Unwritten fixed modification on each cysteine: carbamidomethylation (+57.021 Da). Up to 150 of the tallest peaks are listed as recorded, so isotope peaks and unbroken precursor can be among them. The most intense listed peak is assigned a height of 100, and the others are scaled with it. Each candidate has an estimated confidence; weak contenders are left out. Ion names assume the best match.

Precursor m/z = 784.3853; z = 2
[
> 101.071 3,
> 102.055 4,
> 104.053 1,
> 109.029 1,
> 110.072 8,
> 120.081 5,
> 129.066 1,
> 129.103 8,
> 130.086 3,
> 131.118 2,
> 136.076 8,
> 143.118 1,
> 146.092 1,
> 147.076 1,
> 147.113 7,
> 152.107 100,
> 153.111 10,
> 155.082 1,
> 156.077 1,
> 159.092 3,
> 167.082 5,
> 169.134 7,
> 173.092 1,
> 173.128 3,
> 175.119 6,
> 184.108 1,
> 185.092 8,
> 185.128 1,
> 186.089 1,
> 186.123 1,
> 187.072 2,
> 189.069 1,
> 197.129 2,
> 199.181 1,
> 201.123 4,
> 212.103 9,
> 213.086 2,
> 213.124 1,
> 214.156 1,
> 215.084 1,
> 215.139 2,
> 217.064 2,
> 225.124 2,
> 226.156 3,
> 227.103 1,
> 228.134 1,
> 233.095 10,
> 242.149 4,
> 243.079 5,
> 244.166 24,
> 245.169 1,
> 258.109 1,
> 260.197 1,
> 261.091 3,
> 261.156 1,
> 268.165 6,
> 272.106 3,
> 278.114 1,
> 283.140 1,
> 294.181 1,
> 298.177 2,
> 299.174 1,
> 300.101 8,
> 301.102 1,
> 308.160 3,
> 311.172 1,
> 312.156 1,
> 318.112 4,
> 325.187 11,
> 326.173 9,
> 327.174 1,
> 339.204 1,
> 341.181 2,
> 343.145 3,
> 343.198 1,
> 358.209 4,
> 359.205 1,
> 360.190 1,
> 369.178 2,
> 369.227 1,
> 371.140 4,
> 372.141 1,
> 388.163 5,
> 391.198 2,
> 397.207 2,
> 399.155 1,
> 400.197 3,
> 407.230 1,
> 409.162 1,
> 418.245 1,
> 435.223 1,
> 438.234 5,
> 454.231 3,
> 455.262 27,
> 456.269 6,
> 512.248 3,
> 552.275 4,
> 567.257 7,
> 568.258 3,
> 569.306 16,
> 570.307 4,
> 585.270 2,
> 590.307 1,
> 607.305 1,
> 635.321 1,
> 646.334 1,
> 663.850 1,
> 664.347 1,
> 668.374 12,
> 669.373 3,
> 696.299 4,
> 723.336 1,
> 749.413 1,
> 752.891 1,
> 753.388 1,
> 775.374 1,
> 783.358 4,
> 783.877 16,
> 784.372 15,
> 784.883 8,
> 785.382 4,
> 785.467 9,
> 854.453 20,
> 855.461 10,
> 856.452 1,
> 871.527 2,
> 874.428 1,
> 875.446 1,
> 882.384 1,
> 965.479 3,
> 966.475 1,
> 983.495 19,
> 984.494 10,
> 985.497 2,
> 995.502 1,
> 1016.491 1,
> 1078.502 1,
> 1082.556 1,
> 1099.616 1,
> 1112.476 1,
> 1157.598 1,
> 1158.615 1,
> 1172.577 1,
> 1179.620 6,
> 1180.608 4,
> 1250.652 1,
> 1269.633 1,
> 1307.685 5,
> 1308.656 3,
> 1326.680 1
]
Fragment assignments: 455.262 = y4, 244.166 = y2, 854.453 = y7, 983.495 = y8, 569.306 = y5, 668.374 = y6, 325.187 = internal-GAK[+68.0262], 984.494 = y8 13C, 855.461 = y7 13C, 233.095 = a2, 326.173 = internal-K[+68.0262]E, 212.103 = internal-NP, 129.103 = y1-H2O, 300.101 = b3-H2O, 147.113 = y1, 567.257 = b5-H2O, 268.165 = internal-AK[+68.0262], 1179.620 = y9, 456.269 = y4 13C, 243.079 = b2-H2O, 1307.685 = y11, 438.234 = y4-NH3, 371.140 = b4-H2O, 570.307 = y5 13C, 318.112 = b3, 358.209 = y3, 552.275 = y5-NH3, 696.299 = b6-H2O, 102.055 = a1, 669.373 = y6 13C, 308.160 = internal-K[+68.0262]E-H2O, 130.086 = y1-NH3, 454.231 = internal-GAK[+68.0262]E, 512.248 = internal-K[+68.0262]EW, 965.479 = y8-H2O, 261.091 = b2, 226.156 = y2-H2O, 400.197 = internal-WVN, 159.092 = immonium W, 101.071 = internal-GA-CO, 568.258 = b5-H2O 13C, 585.270 = b5, 397.207 = internal-AK[+68.0262]E, 985.497 = y8 13C2, 341.181 = y3-NH3, 298.177 = internal-K[+68.0262]E-CO, 775.374 = prec-H2O²⁺, 966.475 = y8-H2O 13C, 311.172 = internal-VNP, 245.169 = y2 13C, 882.384 = b7-H2O, 1250.652 = y10, 590.307 = y9²⁺, 104.053 = immonium M, 129.066 = internal-GA, 189.069 = internal-MG, 372.141 = b4-H2O 13C, 301.102 = b3-H2O 13C, 327.174 = internal-K[+68.0262]E 13C, 184.108 = internal-NP-CO
ID: EMGAK[+68.0262]EWVNPNPK
Estimated probability: 0.99
Mods: crotonylation on K5
Molecular formula: C70H106N18O21S
Monoisotopic mass: 1566.7501 Da
Backbone bonds with an ion: 11 of 12
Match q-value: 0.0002
Protein match: Uncharacterized protein YffS (yffS, P76550)
Protein positions: 158-170
Species: Escherichia coli
Measured neutral mass: 1566.756 Da
Order not fixed by the main ion series: E1-M2

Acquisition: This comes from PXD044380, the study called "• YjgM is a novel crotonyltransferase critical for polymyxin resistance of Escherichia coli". The material is from Escherichia coli. The study asks whether lysine crotonylation occurs in Escherichia coli and how the crotonyltransferase YjgM affects polymyxin resistance through crotonylation of PmrA. Crotonylated peptides were enriched from whole-cell protein digests and analysed by LC-MS/MS. Only one wild-type run is deposited here. The sample: material: whole-cell protein; genotype: wild type; extract: crotonyl-lysine peptide enrichment. Protease: trypsin. Run on Q Exactive, fragmented with HCD.